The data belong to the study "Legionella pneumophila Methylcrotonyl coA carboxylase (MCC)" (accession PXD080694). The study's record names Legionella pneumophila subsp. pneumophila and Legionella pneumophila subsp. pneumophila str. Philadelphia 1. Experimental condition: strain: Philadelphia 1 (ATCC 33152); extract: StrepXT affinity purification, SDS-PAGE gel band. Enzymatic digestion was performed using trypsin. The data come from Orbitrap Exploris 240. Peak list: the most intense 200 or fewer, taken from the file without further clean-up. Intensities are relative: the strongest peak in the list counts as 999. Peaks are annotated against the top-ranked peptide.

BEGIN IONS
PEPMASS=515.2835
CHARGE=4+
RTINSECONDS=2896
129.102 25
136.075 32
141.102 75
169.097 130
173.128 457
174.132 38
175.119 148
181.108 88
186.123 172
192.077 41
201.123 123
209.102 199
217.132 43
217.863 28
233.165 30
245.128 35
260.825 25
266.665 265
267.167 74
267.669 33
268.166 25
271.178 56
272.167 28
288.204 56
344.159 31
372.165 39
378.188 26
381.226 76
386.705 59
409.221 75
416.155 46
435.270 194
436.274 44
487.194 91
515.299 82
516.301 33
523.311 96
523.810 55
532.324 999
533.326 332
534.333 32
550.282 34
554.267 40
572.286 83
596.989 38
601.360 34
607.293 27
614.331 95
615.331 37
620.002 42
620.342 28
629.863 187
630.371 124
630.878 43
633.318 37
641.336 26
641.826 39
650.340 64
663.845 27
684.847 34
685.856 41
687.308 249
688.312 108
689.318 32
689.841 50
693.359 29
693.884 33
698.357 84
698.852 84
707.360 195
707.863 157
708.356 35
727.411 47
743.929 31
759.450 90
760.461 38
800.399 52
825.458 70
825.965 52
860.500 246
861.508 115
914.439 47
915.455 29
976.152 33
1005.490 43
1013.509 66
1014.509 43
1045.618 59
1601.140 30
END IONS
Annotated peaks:
y1 175.119
y2 288.204
y3 435.270
y4 532.324
y4++ 266.665
y6 759.450
y7 860.500
y8 1045.618
y8++ 523.311
y10++ 601.360
y11++ 629.863
y13++ 743.929
y14++ 825.458
y16+++ 620.002
b2 201.123
b4 409.221
b5 572.286
b6 687.308
b6++ 344.159
b7 800.399
b9 914.439
b10 1013.509
b12++ 650.340
b13++ 707.360
y2-NH3 271.178
b5-H2O 554.267
b12-H2O++ 641.336
b12-NH3++ 641.826
b13-H2O++ 698.357
b13-NH3++ 698.852
a2 173.128
a4 381.226
int(AH-CO) 181.108
int(AH) 209.102
int(PF-CO) 217.132
int(PF) 245.128
int(AHY) 372.165
int(HYD) 416.155
int(AHYD) 487.194
imm(Y) 136.075
a2 13C 174.132
y4++ 13C 267.167
y4++ 13C2 267.669
y3 13C 436.274
y8++ 13C 523.810
y4 13C 533.326
y4 13C2 534.333
y16+++ 13C 620.342
b6 13C 688.312
b6 13C2 689.318
b13++ 13C 707.863
y14++ 13C 825.965
y7 13C 861.508
b10 13C 1014.509
Peptide matches:
1) SLAHYDIGGVK[+57.0215]TNIPFLR (fairly confident)
Modified residues: carbamidomethylation on K11
Precursor error: -0.4 ppm
Share of listed intensity explained: 78%
Taxon: Legionella pneumophila
Observed mass: 2057.105 Da
Order taken from the database: S1-L2, A3-H4